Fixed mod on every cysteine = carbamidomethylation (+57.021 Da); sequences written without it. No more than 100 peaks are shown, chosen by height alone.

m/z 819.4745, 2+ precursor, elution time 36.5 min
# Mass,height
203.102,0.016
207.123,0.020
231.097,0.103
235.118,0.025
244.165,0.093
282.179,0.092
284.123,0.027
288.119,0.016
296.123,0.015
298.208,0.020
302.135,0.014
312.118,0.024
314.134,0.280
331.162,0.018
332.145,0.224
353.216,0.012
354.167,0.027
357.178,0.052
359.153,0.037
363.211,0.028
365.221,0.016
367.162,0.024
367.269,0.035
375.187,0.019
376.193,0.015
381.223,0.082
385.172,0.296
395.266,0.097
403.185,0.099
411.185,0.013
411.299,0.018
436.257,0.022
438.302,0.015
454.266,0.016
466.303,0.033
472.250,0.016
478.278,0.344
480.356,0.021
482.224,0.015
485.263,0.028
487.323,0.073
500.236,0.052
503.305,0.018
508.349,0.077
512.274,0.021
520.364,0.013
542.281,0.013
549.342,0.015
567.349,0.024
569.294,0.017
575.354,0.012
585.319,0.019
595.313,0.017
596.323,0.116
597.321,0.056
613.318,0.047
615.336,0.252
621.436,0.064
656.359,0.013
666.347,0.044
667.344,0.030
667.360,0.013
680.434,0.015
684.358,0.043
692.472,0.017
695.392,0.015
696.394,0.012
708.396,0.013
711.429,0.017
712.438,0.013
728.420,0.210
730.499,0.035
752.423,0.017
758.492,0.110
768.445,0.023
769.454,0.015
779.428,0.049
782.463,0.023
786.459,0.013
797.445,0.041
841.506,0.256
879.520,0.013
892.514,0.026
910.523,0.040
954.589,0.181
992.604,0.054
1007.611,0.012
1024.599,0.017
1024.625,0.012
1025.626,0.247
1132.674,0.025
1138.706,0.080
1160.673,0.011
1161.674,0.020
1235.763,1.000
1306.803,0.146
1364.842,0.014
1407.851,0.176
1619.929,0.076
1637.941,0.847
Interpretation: TETAPIALILHPHPK
Assignment confidence: almost certain, 99%
Also possible: -
Molecular formula: C76H124N20O20
Precursor mass error: +2.7 ppm
Bond coverage: 12 of 14
Taxon: Caulobacter vibrioides
Neutral mass: 1636.934 Da
Order not fixed by the main ion series: T1-E2, P14-K15
Annotation:
y2+	244.165
y3+	381.223
y4+	478.278
y5+	615.336
y6+	728.420
y7+	841.506
y8+	954.589
y9+	1025.626
y10+	1138.706
y11+	1235.763
y12+	1306.803
y13+	1407.851
b2+	231.097
b3+	332.145
b4+	403.185
b5+	500.236
b6+	613.318
b7+	684.358
b8+	797.445
b9+	910.523
b11+	1160.673
b3-H2O+	314.134
b4-H2O+	385.172
b5-H2O+	482.224
b6-H2O+	595.313
b7-H2O+	666.347
b8-H2O+	779.428
b9-H2O+	892.514
a2+	203.102
a4+	375.187
a7+	656.359
a11+	1132.674
parent+	1637.941
int HP-CO	207.123
int HP	235.118
int API	282.179
int ETA-H2O	284.123
int ETA	302.135
int APIA	353.216
int PIAL	395.266
int IALI	411.299
int LHPH	485.263
int PIALI	508.349
int PIALIL	621.436

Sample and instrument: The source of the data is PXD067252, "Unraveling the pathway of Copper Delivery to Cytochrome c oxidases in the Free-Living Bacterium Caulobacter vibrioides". Sample origin: Caulobacter vibrioides NA1000. Sample conditions: strain: NA1000; material: whole cells. The peptides result from digestion with trypsin. For these measurements the instrument was timsTOF Pro.